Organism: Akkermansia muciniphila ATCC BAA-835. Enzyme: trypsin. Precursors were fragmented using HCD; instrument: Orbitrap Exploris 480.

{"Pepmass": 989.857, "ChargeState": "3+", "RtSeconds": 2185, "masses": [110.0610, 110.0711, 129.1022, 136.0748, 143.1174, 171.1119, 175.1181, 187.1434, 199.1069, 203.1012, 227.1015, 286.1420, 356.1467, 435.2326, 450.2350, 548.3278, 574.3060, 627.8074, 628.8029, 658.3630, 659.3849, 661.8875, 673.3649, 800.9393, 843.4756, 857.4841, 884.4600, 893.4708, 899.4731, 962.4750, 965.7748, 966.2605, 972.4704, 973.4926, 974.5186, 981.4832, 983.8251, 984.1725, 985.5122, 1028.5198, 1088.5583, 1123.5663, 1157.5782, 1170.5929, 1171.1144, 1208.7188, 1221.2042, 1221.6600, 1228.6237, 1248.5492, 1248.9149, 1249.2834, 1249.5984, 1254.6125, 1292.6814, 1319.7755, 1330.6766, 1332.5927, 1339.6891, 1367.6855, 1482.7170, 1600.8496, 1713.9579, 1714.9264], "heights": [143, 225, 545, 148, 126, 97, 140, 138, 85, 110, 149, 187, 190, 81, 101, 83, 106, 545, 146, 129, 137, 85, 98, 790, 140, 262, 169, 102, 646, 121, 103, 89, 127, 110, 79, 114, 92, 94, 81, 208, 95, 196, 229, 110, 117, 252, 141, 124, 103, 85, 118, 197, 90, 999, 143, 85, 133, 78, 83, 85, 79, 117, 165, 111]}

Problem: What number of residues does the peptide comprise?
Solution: It has 25 residues.

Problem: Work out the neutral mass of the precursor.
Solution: That works out to 2966.549 Da: (m/z − 1.00728) × 3.

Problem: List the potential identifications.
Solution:
1. GIDVKDVRLVINYDLPEEPEVYVHR [0.99]

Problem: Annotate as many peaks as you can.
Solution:
1254.61	y10
800.94	b14²⁺
899.47	y7
627.81	y10²⁺
857.48	b15²⁺
1208.72	b11
1157.58	y9
110.07	imm(H)
1028.52	y8
356.15	int(PEE)
286.14	b3
1713.96	b15
227.10	int(PE)
136.07	imm(Y)
175.12	y1
143.12	a2
1600.85	b14
574.31	y4
450.24	y7²⁺
673.36	y5
171.11	b2
984.17	precursor-NH3³⁺
199.11	int(PE-CO)
1367.69	y11
661.89	b12²⁺
548.33	b10²⁺
1482.72	y12

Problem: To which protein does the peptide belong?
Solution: DEAD-box ATP-dependent RNA helicase RhpA (Amuc_0015, B2UL73), residues 312 to 336.

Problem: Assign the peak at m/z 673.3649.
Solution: m/z 673.3649 corresponds to y5, i.e. the last 5 residues (VYVHR), charge 1+.